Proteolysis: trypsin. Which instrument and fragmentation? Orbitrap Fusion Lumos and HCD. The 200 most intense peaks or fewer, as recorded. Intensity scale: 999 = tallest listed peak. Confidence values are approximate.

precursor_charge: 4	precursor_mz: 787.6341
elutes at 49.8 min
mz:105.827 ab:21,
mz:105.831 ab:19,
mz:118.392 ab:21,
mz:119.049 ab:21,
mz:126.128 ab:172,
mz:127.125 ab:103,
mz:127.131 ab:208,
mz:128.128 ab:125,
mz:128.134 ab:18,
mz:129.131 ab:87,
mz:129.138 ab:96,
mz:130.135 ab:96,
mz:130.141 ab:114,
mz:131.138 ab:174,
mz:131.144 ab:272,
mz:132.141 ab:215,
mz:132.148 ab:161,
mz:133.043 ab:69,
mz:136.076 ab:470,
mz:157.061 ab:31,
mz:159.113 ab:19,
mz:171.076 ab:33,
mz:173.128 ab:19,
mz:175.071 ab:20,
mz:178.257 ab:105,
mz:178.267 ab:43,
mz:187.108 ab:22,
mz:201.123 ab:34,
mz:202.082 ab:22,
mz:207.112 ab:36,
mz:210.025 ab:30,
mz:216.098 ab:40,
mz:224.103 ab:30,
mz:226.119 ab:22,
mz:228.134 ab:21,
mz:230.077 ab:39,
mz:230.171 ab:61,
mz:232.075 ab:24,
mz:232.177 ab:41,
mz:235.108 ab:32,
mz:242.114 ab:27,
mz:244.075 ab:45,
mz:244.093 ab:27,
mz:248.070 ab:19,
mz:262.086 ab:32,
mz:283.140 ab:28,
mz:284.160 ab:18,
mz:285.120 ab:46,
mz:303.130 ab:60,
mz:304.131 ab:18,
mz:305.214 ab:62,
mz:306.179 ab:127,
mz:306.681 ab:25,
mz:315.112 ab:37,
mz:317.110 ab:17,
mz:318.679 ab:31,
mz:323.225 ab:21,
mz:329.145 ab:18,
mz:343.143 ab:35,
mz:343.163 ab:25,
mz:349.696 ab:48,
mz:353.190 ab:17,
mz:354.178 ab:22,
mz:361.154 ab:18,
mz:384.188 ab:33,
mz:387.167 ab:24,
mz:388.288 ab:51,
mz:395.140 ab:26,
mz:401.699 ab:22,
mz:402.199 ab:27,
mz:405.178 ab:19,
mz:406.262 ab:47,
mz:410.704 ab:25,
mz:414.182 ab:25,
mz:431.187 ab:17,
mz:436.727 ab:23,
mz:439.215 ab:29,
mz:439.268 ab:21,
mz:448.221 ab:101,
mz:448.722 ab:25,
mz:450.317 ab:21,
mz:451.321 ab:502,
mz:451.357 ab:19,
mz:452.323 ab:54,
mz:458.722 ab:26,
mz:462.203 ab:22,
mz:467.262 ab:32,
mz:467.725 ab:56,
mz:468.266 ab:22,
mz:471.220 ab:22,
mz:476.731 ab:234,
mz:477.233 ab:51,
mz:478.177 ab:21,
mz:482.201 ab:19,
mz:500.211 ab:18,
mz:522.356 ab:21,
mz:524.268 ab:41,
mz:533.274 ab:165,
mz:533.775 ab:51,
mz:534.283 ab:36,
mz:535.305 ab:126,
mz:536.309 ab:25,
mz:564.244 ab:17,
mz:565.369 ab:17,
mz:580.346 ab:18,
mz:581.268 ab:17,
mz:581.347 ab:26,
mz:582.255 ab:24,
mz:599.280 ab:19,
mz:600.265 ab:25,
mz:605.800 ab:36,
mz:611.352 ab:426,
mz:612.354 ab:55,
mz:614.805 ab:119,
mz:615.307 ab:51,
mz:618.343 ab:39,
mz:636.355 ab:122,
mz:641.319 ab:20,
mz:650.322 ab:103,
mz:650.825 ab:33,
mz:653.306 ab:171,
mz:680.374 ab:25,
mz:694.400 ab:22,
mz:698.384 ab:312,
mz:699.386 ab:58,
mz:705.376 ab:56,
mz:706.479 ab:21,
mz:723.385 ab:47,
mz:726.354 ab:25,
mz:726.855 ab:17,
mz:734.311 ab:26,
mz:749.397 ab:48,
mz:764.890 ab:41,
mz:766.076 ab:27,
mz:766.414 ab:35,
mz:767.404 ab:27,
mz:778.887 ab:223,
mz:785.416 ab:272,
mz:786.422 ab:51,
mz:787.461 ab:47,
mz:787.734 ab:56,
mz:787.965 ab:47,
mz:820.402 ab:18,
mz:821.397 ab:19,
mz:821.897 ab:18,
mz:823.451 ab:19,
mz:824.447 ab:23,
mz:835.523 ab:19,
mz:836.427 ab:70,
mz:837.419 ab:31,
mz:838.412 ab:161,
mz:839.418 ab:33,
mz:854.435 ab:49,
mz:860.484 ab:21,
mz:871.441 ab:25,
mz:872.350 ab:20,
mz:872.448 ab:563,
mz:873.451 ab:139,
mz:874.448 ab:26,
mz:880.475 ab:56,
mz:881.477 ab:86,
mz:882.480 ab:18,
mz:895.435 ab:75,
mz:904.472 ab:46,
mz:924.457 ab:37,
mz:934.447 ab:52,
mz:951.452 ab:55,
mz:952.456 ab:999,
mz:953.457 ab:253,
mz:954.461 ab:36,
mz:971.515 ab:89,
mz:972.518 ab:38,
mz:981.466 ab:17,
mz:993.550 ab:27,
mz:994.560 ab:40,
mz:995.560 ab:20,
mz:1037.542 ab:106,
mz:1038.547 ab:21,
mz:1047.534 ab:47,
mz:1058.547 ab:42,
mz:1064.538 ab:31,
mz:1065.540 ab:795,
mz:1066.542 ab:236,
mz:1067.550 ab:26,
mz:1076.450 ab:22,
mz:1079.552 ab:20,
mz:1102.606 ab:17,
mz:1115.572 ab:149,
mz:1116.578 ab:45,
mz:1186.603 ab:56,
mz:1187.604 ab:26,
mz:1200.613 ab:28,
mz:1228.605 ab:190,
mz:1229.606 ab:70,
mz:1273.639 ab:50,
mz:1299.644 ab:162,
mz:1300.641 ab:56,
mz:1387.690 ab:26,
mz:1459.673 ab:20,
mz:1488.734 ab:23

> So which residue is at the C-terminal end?
Lysine, written K.

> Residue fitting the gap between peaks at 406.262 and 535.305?
Observed 129.043, residue mass 129.043, matched to glutamate (E).

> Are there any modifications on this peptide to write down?
Yes, the following: a TMTpro tag on the N-terminus, carbamidomethylation on C11, carbamidomethylation on C24 and a TMTpro tag on K25.

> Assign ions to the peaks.
451.32 = y1 +K[TMTpro], 611.35 = y2 +C[Carbamidomethyl], 306.18 = y2 2+, 698.38 = y3 +S, 349.70 = y3 2+, 785.42 = y4 +S, 872.45 = y5 +S, 436.73 = y5 2+, 971.52 = y6 +V, 1058.55 = y7 +S, 1115.57 = y8 +G, 1186.60 = y9 +A, 1273.64 = y10 +S, 1387.69 = y11 +N, 1488.73 = y12 +T, 406.26 = b1 +[TMTpro]-T, 535.31 = b2 +E, 636.36 = b3 +T, 723.39 = b4 +S, 838.41 = b5 +D, 895.44 = b6 +G, 952.46 = b7 +G, 1065.54 = b8 +L, 1228.61 = b9 +Y, 1299.64 = b10 +A, 1459.67 = b11 +C[Carbamidomethyl], 680.37 = y3-H2O, 767.40 = y4-H2O, 854.44 = y5-H2O, 951.45 = y16-H2O 2+, 618.34 = b3-H2O, 705.38 = b4-H2O, 820.40 = b5-H2O, 934.45 = b7-H2O, 1047.53 = b8-H2O, 924.46 = a7, 1037.54 = a8, 1200.61 = a9, 157.06 = SS-H2O internal, 159.11 = SV-CO internal, 173.13 = TV-CO internal, 175.07 = SS internal, 187.11 = SV internal, 201.12 = TV internal, 202.08 = NS internal, 207.11 = YA-CO internal, 216.10 = TN internal, 228.13 = GGL internal, 230.08 = DGG internal, 232.08 = AC[Carbamidomethyl] internal, 235.11 = YA internal, 244.08 = C[Carbamidomethyl]T-H2O internal, 248.07 = SC[Carbamidomethyl] internal, 262.09 = C[Carbamidomethyl]T internal, 285.12 = TNS-H2O internal, 303.13 = TNS internal, 317.11 = SDGG internal, 343.14 = C[Carbamidomethyl]TV-H2O internal, 343.16 = DGGL internal, 361.15 = C[Carbamidomethyl]TV internal, 395.14 = YAC[Carbamidomethyl] internal, 402.20 = VTNS internal, 462.20 = C[Carbamidomethyl]TVT internal, 133.04 = imm. C(cam), 136.08 = imm. Y, 305.21 = cleaved tag, 126.13 = reporter, 127.13 = reporter, 127.13 = reporter, 128.13 = reporter, 128.13 = reporter, 129.13 = reporter, 129.14 = reporter, 130.14 = reporter, 130.14 = reporter, 131.14 = reporter, 131.14 = reporter, 132.14 = reporter, 132.15 = reporter, 304.13 = TNS internal 13C, 306.68 = y2 2+ 13C, 452.32 = y1 13C, 536.31 = b2 13C, 612.35 = y2 13C, 699.39 = y3 13C, 786.42 = y4 13C, 839.42 = b5 13C, 873.45 = y5 13C, 874.45 = y5 13C2, 953.46 = b7 13C, 954.46 = b7 13C2, 972.52 = y6 13C, 1038.55 = a8 13C, 1066.54 = b8 13C, 1067.55 = b8 13C2, 1116.58 = y8 13C, 1187.60 = y9 13C, 1229.61 = b9 13C, 1300.64 = b10 13C

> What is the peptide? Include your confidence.
[TMTpro]-TETSDGGLYAC[Carbamidomethyl]TVTNSAGSVSSSC[Carbamidomethyl]K[TMTpro] - 0.99

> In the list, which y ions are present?
y1, y2, y3, y4, y5, y6, y7, y8, y9, y10, y11 and y12.

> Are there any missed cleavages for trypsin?
None were missed.